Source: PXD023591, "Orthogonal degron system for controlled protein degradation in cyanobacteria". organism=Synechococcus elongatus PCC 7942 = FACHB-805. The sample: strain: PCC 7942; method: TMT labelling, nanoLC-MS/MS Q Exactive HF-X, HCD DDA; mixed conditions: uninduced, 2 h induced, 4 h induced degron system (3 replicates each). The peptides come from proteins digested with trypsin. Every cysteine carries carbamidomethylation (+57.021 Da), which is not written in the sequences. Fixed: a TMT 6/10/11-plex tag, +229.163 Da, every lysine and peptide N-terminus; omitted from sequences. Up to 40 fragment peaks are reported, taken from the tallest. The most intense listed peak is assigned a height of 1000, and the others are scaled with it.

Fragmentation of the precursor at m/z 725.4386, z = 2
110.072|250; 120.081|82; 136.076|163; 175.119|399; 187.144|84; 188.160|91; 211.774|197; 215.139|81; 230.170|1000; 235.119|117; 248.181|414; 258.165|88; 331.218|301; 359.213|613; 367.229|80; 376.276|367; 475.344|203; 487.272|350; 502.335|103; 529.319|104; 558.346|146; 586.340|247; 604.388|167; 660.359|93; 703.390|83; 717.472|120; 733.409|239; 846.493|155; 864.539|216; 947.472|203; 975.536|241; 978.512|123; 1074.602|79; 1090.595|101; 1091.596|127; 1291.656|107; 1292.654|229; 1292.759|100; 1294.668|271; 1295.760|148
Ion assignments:
y1 +K	376.276
y2 +V	475.344
y3 +E	604.388
y4 +L	717.472
y5 +F	864.539
b1 +E	359.213
b2 +Q	487.272
b3 +V	586.340
b4 +F	733.409
b5 +L	846.493
b6 +E	975.536
b7 +V	1074.602
a1	331.218
a3	558.346
imm(F)	120.081
whole tag	230.170
Possible peptides:
1. EQVFLEVK (99%)
Molecular formula: C62[13C]8H114N12[15N]2O18 | Error: -1.3 ppm | From protein: Hfq-related domain-containing protein (Synpcc7942_1926, Q31LW3) | Residues: 47-54 | Protein's organism: Synechococcus elongatus | Observed mass: 1448.863 Da | Stretches of unproven order: none